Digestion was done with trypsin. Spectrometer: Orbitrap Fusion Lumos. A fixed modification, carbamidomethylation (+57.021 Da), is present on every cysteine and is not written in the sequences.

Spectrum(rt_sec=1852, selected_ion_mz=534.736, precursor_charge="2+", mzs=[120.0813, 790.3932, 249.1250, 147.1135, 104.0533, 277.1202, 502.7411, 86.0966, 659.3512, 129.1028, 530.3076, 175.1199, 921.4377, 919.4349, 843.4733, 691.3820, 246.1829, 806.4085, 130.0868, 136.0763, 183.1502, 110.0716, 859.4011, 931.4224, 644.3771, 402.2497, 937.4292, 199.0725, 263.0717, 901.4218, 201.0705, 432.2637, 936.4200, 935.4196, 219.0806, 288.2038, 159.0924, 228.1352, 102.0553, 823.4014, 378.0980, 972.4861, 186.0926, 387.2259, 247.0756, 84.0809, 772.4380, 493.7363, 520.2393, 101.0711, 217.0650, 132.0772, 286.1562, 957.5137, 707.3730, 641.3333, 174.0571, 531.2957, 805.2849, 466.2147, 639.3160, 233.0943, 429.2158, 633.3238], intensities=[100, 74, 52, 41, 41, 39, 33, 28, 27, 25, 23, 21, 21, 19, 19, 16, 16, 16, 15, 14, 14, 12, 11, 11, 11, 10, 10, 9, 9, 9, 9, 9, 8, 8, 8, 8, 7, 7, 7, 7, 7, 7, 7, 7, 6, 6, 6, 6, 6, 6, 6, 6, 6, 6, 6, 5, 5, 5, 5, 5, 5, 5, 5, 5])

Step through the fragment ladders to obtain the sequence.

Charge 2+ and m/z 534.736 put the neutral mass of the precursor at 1067.457 Da.

y series, read from the C-terminus, beginning at water plus a proton (19.018):
y1 147.1135: +128.0957 = K
y2 246.1829: +99.0694 = V
y3 432.2637: +186.0808 = W
y? 691.3820: +259.1183 = a mass that would fit C(+57.02) + V, or K + M, or M + Q
y? 806.4085: +115.0265 = D
y? 921.4377: +115.0292 = D
From the last y ion to the intact peptide (MH+): 147.03 = M(+15.99)

From the N-terminus, the b series, with one proton (1.007) as its origin:
b2 263.0717: +262.0644 = a mass that would fit D + M(+15.99), or M + M
b3 378.0980: +115.0263 = D

Putting the steps together: M[Oxidation]DD{259.1183}WVK. This is not a full sequence.

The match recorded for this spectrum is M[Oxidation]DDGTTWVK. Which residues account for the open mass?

259.1183 = GTT (calculated 259.117)
Whole peptide: calculated 1067.459 Da, measured 1067.457.

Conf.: 0.99
Peak labels: 147.1135 y1; 246.1829 y2; 432.2637 y3; 691.3820 y6; 806.4085 y7; 921.4377 y8; 263.0717 b2; 378.0980 b3; 129.1028 y1-H2O; 130.0868 y1-NH3; 199.0725 b2-CH4SO; 805.2849 b7-H2O; 502.7411 precursor-CH4SO^2; 84.0809 K-NH3 immonium; 104.0533 M immonium; 159.0924 W immonium
Probably co-isolated: FEMEQNLR/2 at m/z 533.75, with 175.1199 y1; 277.1202 b2; 288.2038 y2; 402.2497 y3; 530.3076 y4; 659.3512 y5; 790.3932 y6; 919.4349 y7